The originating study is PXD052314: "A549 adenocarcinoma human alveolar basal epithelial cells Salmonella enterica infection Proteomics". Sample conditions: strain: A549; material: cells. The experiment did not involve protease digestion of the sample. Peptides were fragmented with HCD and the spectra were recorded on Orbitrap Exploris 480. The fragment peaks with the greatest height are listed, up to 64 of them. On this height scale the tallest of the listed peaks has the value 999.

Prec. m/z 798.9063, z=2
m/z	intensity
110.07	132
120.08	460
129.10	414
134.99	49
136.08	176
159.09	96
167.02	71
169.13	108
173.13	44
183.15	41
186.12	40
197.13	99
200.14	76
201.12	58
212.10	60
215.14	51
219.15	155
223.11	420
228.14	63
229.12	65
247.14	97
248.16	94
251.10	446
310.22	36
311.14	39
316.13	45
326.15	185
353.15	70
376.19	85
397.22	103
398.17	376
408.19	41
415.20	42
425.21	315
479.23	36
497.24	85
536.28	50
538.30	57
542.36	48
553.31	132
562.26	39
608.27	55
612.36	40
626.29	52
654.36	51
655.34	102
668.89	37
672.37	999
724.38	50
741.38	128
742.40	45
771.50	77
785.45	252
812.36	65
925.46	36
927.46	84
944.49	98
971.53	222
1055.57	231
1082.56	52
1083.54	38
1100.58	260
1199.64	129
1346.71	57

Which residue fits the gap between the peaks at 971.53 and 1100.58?
The difference is 129.05, which corresponds to glutamate (E), residue mass 129.04.

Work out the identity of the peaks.
Imm-F 120.08; Imm-Y 136.08; Imm-W 159.09; VE-CO internal 201.12; PN internal 212.10; FV-CO internal 219.15; a2 223.11; VE internal 229.12; FV internal 247.14; y2 248.16; b2 251.10; EW internal 316.13; PNN internal 326.15; FVE internal 376.19; WIP internal 397.22; b3 398.17; VEW internal 415.20; PNNV internal 425.21; b4-H2O 479.23; b4 497.24; PNNVK internal 553.31; b5-H2O 608.27; y6-H2O 654.36; y6-NH3 655.34; y6 672.37; y7 785.45; b6 812.36; y8 971.53; y9-H2O 1082.56; y9-NH3 1083.54; y9 1100.58; y10 1199.64; y11 1346.71

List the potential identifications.
SYFVEWIPNNVKT
Match probability: 0.99

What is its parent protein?
Tubulin beta-4A chain (TUBB4A, P04350, Homo sapiens), residues 339 to 351 (shared; other genes: 4).

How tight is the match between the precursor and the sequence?
Since the calculated m/z is 798.9065, the error works out to -0.2 ppm.

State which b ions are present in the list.
b2, b3, b4 and b6.

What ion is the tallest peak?
m/z 672.37: y6, the last 6 residues (PNNVKT), charge 1+.